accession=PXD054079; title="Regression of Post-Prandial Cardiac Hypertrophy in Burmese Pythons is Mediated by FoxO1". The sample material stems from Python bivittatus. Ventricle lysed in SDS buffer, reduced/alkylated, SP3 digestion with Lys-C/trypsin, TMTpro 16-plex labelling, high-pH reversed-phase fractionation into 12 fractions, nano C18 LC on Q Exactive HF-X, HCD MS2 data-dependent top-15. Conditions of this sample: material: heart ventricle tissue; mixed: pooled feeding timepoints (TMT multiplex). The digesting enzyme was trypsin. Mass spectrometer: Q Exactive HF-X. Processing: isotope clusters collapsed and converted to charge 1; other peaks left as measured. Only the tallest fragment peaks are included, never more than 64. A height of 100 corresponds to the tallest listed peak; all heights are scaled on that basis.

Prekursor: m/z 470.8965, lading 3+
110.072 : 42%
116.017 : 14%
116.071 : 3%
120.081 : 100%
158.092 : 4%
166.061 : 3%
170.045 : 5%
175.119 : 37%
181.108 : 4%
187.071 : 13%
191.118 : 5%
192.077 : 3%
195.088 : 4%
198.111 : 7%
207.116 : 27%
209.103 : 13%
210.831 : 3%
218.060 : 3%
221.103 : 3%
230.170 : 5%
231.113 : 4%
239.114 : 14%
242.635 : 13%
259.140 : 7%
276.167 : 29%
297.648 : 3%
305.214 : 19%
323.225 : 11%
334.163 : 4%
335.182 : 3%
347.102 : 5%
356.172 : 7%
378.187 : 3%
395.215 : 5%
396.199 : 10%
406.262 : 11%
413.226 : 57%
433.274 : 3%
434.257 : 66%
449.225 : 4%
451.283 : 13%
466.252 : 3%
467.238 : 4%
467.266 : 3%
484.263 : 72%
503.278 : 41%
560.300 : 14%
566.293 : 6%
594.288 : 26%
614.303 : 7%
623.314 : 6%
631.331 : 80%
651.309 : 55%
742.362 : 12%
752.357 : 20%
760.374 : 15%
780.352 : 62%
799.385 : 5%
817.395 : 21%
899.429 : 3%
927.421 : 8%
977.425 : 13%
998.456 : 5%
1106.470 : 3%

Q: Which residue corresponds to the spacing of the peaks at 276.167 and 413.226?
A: Measured gap 137.059 versus residue mass 137.059: a match to histidine (H).

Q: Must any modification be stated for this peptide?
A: Yes, a TMTpro tag on the N-terminus and carbamidomethylation on C2.

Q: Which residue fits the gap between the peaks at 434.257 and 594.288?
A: That is a gap of 160.031, so it matches cysteine (C) with carbamidomethylation (residue mass 160.031).

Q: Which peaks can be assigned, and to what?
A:
110.072	Imm-H
120.081	Imm-F
158.092	y1-NH3
175.119	y1
181.108	internal AH-CO
187.071	internal GE
198.111	y3-H2O^2
207.116	y3^2
209.103	internal AH
218.060	internal C[+57.0215]G
221.103	internal HT-H2O
239.114	internal HT
242.635	y4^2
259.140	y2-NH3
276.167	y2
305.214	whole tag
347.102	internal C[+57.0215]GE
356.172	internal FAH
395.215	y3-H2O
396.199	y3-NH3
406.262	a1
413.226	y3
434.257	b1
466.252	y4-H2O
467.238	y4-NH3
484.263	y4
566.293	a2
594.288	b2
614.303	y5-NH3
623.314	a3
631.331	y5
651.309	b3
742.362	y6-H2O
752.357	a4
760.374	y6
780.352	b4
799.385	y7-H2O
817.395	y7
899.429	a5
927.421	b5
977.425	y8
998.456	b6

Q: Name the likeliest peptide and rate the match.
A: [+304.2071]-EC[+57.0215]GEFAHTR (99%)